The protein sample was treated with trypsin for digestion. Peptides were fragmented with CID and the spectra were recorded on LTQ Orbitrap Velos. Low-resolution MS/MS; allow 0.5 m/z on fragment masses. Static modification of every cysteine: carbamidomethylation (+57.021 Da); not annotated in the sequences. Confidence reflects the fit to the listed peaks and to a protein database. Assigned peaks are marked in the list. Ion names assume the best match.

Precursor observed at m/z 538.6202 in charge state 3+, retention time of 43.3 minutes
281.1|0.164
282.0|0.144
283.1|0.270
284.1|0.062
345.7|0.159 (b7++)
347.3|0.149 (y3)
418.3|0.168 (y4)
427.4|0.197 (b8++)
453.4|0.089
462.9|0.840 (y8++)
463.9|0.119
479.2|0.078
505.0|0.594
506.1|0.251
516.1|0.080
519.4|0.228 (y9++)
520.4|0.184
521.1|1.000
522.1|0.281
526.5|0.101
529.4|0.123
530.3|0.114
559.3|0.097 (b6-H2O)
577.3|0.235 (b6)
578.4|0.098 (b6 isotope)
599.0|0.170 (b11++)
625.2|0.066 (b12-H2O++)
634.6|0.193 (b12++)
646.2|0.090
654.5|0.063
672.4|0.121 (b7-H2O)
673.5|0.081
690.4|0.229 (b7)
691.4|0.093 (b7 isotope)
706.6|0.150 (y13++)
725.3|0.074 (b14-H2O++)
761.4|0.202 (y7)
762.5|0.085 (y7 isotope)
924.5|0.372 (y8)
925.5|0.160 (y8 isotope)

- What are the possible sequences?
  TTGFGLIYDDLASLK (confidence 99%)